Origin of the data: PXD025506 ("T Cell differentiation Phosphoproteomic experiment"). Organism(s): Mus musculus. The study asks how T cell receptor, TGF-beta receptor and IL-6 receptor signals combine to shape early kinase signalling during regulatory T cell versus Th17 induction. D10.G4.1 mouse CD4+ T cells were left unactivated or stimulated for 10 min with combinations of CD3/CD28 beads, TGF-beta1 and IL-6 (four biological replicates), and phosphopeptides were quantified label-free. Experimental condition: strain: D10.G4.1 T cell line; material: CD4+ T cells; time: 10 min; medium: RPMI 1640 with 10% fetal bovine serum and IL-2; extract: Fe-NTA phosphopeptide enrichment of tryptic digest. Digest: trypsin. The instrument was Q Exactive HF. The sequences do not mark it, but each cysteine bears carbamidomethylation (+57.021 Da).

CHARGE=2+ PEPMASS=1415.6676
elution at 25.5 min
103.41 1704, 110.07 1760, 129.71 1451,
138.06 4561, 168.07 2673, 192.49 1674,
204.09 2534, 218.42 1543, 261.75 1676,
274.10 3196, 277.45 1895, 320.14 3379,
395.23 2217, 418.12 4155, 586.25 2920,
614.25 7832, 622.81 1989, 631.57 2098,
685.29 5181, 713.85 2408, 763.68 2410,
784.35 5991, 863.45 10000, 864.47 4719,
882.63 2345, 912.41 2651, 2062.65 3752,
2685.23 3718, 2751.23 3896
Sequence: (+42.01)-AHS(+79.97)PVAVQVPGM(+15.99)QNNIADPEELFTK
Confidence: possible, 60%
Neutral mass: 2829.321 Da
Annotation: 784.35 -> b_7; 685.29 -> b_6; 418.12 -> b_3; 320.14 -> b_3-H3PO4; 912.41 -> b_8; 395.23 -> y_3; 110.07 -> imm H